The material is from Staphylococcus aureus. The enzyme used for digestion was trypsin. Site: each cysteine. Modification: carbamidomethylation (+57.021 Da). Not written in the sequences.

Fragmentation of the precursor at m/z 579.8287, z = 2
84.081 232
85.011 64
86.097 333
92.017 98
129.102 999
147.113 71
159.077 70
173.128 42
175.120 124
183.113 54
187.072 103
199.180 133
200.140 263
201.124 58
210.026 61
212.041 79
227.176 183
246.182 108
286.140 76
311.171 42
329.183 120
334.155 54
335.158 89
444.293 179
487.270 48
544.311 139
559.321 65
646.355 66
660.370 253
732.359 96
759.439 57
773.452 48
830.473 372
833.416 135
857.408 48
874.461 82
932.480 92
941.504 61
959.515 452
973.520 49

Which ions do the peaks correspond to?
84.081,immonium K-NH3
86.097,immonium L/I
159.077,internal EG-CO
175.120,y1
183.113,b2-NH3
187.072,internal EG
200.140,b2
286.140,internal DGL
311.171,b3-H2O
329.183,b3
444.293,y4
544.311,y10++
559.321,y5
660.370,y6
773.452,y7
830.473,y8
941.504,y9-H2O
959.515,y9

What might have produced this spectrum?
AKEGITDGLVR - 99%

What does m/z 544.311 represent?
m/z 544.311 represents y10++, namely the last 10 residues (KEGITDGLVR), charge 2+.

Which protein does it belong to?
Cystathionine gamma-lyase and homocysteine gamma-lyase for reverse transsulfuration pathway (mccB, A0A0U1MFC1), residues 348 to 358; number of other genes with the same peptide: 9.